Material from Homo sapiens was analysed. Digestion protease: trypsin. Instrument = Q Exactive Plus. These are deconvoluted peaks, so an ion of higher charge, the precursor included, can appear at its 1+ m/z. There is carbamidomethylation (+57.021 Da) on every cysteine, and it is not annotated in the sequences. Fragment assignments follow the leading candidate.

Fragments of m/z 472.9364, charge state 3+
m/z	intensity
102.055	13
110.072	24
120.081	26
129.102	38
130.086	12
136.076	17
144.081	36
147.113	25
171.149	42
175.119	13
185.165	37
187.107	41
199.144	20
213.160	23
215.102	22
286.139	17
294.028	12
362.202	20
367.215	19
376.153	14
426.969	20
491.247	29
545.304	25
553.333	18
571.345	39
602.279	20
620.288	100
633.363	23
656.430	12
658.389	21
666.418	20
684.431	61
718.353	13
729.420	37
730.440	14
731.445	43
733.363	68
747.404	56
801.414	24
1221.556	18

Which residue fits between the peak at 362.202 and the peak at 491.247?
A gap of 129.045 fits glutamate (E), residue mass 129.043.

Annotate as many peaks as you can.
{"immonium E": 102.055, "y1-H2O": 129.102, "y1-NH3": 130.086, "y1": 147.113, "y3": 362.202, "y4": 491.247, "b5-H2O": 553.333, "b5": 571.345, "y5-H2O": 602.279, "y5": 620.288, "a6": 656.430, "b6-H2O": 666.418, "b6": 684.431, "y6": 733.363}

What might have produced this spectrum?
1. KIIESIIEESQK: secure, 99%

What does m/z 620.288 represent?
Peak m/z 620.288 -> y5: the last 5 residues (EESQK), charge 1+.

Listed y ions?
y1, y3, y4, y5 and y6.